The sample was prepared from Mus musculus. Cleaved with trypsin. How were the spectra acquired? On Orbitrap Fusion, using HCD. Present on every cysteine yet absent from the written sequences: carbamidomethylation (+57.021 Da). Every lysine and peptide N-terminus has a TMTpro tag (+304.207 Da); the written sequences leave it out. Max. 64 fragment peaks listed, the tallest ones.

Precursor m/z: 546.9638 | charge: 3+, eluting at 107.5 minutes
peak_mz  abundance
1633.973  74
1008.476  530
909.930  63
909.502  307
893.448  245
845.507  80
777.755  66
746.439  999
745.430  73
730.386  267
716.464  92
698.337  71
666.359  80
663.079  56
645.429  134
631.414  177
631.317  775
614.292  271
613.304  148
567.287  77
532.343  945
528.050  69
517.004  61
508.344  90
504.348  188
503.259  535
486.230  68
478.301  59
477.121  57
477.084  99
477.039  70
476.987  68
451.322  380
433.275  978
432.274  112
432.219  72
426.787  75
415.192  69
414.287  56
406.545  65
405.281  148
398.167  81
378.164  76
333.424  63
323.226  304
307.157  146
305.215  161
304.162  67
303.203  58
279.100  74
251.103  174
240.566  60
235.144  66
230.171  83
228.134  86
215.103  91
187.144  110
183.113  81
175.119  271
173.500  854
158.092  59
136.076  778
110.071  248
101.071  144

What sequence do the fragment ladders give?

The uncharged mass of the precursor at m/z 546.9638 (3+) is 1637.870 Da.

For the y series, read from the C-terminus and start from water plus a proton (19.018):
y1 175.119: +156.101 = R
y2 304.162: +129.043 = E
y3 432.219: +128.057 = Q
y4 503.259: +71.040 = A
y5 631.317: +128.058 = Q
y6 730.386: +99.069 = V
y7 893.448: +163.062 = Y
y8 1008.476: +115.028 = D
Taking the last y ion from MH+ leaves 630.40 = a gap of unknown composition

b fragments, read from the N-terminus, starting with one proton (1.007):
b1 433.275: +432.268 = Q with the terminal +304.21
b2 532.343: +99.068 = V
b3 631.414: +99.071 = V
b4 746.439: +115.025 = D
b5 909.502: +163.063 = Y

The match is the peptide QVVDYVQAQER. Its calculated mass is 1637.870 Da.

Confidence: confident, 99%
Labelled peaks:
m/z 175.12: y1
m/z 304.16: y2
m/z 432.22: y3
m/z 503.26: y4
m/z 631.32: y5
m/z 730.39: y6
m/z 893.45: y7
m/z 1008.48: y8
m/z 433.28: b1
m/z 532.34: b2
m/z 631.41: b3
m/z 746.44: b4
m/z 909.50: b5
m/z 158.09: y1-NH3
m/z 415.19: y3-NH3
m/z 486.23: y4-NH3
m/z 613.30: y5-H2O
m/z 614.29: y5-NH3
m/z 307.16: y5-H2O^2+
m/z 405.28: a1
m/z 504.35: a2
m/z 215.10: int(VD)
m/z 228.13: int(VQ)
m/z 251.10: int(DY-CO)
m/z 279.10: int(DY)
m/z 378.16: int(VDY)
m/z 101.07: Q immonium
m/z 136.08: Y immonium
m/z 305.22: tag ion
Further peaks fit a co-eluting peptide: QLVAEQVTYQR, charge 3, m/z 546.98; its peaks: y4 567.29, b3 645.43, y5 666.36, b4 716.46, b5 845.51